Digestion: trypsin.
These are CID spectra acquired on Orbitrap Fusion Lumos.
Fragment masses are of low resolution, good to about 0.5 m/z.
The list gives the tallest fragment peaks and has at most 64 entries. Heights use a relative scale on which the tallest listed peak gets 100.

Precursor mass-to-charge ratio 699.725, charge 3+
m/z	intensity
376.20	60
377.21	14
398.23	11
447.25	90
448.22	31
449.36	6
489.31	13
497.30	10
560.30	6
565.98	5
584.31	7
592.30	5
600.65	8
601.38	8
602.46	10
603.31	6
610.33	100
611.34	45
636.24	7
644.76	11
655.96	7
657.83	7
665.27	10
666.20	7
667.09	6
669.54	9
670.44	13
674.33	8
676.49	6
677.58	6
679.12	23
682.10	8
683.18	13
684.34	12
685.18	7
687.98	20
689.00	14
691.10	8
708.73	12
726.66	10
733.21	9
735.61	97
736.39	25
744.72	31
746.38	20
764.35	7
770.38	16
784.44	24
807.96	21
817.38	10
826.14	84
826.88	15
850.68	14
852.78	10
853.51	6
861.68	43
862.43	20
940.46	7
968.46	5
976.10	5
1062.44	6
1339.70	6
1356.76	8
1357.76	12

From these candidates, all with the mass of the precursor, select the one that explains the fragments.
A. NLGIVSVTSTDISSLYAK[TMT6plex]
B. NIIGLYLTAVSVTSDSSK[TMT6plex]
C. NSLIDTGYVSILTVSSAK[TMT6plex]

NLGIVSVTSTDISSLYAK[TMT6plex], listed as A. Counting the matched b and y ions gives 11 for A, 7 for B and 3 for C.

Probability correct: 99%
Peak assignments: y3 (610.33), b15-H2O++ (735.61), y2 (447.25), b16++ (826.14), y1 (376.20), y3 isotope (611.34), b17++ (861.68), y2 isotope (448.22), b15++ (744.72), b8 (784.44), b14++ (687.98), y14++ (850.68), y1 isotope (377.21), b13++ (644.76), b4 (398.23), b7-H2O (665.27), b5 (497.30), b6 (584.31), y10++ (657.83), b9-H2O (853.51)